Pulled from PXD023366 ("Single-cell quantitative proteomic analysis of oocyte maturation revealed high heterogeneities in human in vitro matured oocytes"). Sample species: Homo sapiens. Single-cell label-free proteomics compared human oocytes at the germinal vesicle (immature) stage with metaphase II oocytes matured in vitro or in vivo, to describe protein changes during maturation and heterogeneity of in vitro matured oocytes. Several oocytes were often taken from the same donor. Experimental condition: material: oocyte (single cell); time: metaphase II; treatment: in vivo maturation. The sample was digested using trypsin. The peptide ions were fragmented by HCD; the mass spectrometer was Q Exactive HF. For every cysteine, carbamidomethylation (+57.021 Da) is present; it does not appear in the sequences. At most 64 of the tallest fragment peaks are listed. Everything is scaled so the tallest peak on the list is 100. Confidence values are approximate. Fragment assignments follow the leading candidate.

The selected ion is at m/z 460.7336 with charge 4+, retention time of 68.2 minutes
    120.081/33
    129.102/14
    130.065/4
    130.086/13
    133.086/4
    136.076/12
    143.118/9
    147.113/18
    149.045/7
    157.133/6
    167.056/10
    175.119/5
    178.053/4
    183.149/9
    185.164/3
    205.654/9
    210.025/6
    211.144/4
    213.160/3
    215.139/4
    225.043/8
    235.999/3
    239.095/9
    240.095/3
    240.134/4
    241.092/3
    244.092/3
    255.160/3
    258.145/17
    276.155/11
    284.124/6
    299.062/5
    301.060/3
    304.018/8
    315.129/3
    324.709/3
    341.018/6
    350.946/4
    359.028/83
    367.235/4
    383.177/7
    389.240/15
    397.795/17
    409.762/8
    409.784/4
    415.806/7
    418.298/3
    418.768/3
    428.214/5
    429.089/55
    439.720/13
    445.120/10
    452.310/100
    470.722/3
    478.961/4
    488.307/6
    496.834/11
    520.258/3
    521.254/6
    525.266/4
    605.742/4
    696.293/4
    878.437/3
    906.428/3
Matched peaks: no ion series assigned
Proposed peptide: unassigned